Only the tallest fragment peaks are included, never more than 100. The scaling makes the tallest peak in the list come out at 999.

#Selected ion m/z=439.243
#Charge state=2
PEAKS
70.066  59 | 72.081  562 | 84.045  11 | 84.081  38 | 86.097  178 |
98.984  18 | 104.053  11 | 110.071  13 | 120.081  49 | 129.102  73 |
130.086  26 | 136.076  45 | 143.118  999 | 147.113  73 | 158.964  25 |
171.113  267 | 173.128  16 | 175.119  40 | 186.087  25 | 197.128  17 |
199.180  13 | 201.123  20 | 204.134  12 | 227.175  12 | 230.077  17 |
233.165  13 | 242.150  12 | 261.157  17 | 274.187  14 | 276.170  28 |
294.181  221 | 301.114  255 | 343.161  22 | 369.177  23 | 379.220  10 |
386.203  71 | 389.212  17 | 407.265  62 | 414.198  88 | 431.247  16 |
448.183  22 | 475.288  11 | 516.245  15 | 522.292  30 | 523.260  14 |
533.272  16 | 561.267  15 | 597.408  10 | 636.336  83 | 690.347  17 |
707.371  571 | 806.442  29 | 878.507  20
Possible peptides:
1. AVANDIFK	high, 99%
Mods: none | Elemental formula: C40H64N10O12 | Calculated mass: 876.4705 Da | Share of listed intensity explained: 86% | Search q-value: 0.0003 | Source protein: Peptidyl-prolyl cis-trans isomerase (NVIE_012080, A0A060HPH9) | Position in protein: 194-201 | Measured neutral mass: 876.471 Da | Stretches of unproven order: none
Fragment annotation: 147.113 y1, 294.181 y2, 407.265 y3, 522.292 y4, 636.336 y5, 707.371 y6, 806.442 y7, 171.113 b2, 242.150 b3, 129.102 y1-H2O, 130.086 y1-NH3, 276.170 y2-H2O, 690.347 y6-NH3, 143.118 a2, 186.087 int. AN, 230.077 int. ND, 301.114 int. AND, 343.161 int. NDI, 414.198 int. ANDI, 72.081 V immonium, 84.081 K-NH3 immonium, 86.097 L/I immonium, 120.081 F immonium

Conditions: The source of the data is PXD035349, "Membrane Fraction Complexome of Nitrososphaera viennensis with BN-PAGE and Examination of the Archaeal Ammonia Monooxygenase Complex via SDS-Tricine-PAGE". Sampled organism(s): Nitrososphaera viennensis EN76. The study characterises the membrane protein complexes of the ammonia-oxidizing archaeon Nitrososphaera viennensis to determine the subunit composition of the ammonia monooxygenase (AMO) complex. Membrane proteins from bioreactor-grown cells were separated by blue native PAGE, and gel bands were analysed by proteomics. The main AMO band was further resolved by SDS-Tricine-PAGE, and an AmoC band was digested with trypsin, chymotrypsin or GluC to distinguish AmoC homologs. Conditions of this sample: strain: EN76; material: membrane fraction; medium: freshwater medium with ammonium chloride and pyruvate; setting: continuous bioreactor culture; extract: n-dodecyl-beta-D-maltoside solubilised membrane proteins, gel bands. The enzyme used for digestion was trypsin. Mass spectrometer used: Q Exactive HF. Fragments with a clear isotope pattern were recalculated as singly charged ions.